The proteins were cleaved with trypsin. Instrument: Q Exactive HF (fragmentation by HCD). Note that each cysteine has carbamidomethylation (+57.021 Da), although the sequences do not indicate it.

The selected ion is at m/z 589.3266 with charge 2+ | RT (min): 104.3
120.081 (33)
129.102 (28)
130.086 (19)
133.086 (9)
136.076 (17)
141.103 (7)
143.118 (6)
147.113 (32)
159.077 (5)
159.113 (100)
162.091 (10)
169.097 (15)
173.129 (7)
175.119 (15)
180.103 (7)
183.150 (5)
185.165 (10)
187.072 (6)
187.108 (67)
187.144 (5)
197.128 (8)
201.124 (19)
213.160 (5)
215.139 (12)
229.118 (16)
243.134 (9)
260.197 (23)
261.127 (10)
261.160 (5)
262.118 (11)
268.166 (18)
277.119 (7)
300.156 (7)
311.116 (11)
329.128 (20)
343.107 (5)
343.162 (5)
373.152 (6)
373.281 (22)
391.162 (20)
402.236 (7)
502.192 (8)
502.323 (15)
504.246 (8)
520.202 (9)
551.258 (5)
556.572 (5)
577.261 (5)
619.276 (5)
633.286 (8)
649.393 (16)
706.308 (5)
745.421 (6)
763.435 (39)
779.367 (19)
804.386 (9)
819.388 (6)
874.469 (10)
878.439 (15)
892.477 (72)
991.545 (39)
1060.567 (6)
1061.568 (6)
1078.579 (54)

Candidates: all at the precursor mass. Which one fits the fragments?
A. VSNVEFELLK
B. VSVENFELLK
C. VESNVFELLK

It's B: VSVENFELLK.

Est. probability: 99%
Identified fragments:
* 120.081 = Imm-F
* 129.102 = y1-H2O
* 130.086 = y1-NH3
* 147.113 = y1
* 159.113 = a2
* 169.097 = b2-H2O
* 187.108 = b2
* 201.124 = int. VE-CO
* 215.139 = int. EL-CO
* 229.118 = int. VE
* 243.134 = int. EL
* 260.197 = y2
* 262.118 = int. NF
* 268.166 = b3-H2O
* 277.119 = int. FE
* 343.162 = int. VEN
* 373.152 = int. ENF-H2O
* 373.281 = y3
* 391.162 = int. ENF
* 502.323 = y4
* 504.246 = int. NFEL
* 520.202 = int. ENFE
* 649.393 = y5
* 745.421 = y6-H2O
* 763.435 = y6
* 874.469 = y7-H2O
* 892.477 = y7
* 991.545 = y8
* 1060.567 = y9-H2O
* 1061.568 = y9-H2O iso1
* 1078.579 = y9